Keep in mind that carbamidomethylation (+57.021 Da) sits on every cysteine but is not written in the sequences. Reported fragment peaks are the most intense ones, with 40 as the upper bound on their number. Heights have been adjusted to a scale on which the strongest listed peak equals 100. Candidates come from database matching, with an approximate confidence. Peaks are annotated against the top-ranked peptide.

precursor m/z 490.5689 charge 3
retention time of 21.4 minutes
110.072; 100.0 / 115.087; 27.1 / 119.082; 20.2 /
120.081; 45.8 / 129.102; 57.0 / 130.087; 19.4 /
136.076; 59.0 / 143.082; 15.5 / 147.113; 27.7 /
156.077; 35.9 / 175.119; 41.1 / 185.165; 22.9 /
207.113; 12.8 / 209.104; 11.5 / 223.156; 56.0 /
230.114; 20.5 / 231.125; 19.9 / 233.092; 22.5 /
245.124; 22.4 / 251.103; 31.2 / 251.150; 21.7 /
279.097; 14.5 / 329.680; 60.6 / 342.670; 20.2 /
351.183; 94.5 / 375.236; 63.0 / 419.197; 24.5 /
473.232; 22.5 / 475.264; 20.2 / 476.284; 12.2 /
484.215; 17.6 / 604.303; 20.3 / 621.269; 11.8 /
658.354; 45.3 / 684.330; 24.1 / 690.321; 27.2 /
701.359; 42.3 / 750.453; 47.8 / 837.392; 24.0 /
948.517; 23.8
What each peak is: y1+ +H 156.077, y5+ 484.215, y6+ +H 621.269, b2+ +HI 251.150, y2-H2O+ 209.104, a2+ 223.156, H immonium 110.072
Possible sequences:
#1 HIGAAQAEAHAEGAH: fairly confident, 90%
Formula: C61H92N22O21
Monoisotopic mass: 1468.6807 Da
Intensity explained: 19%
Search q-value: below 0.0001
Source protein: Phosphonopyruvate decarboxylase (WJ35_23455, A0A119UXP1)
Location: 379-393
Neutral mass: 1468.685 Da
Order not shown by the fragments: H1-I2, G3-A9, A11-A14

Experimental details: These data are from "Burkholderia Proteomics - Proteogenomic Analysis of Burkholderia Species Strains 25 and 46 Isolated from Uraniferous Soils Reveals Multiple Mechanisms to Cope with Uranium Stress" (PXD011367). This one is from Burkholderia sp. H5.7(2011). Two Burkholderia strains isolated from uranium-contaminated soil were grown in microcosms with or without uranyl nitrate to study how they cope with uranium stress. Cell proteomes from treated and untreated cultures at day 1, the time of maximum uranium depletion, were compared by label-free shotgun proteomics alongside genome sequencing. Conditions of this sample: strain: SRS-46; genome: SAMN08567954; material: cells; treatment: uranyl nitrate; dose: 1000 µM uranium; time: 1 day; medium: 4 M medium with 0.04% yeast extract. Digestion of the proteins employed trypsin. Recorded on Q Exactive.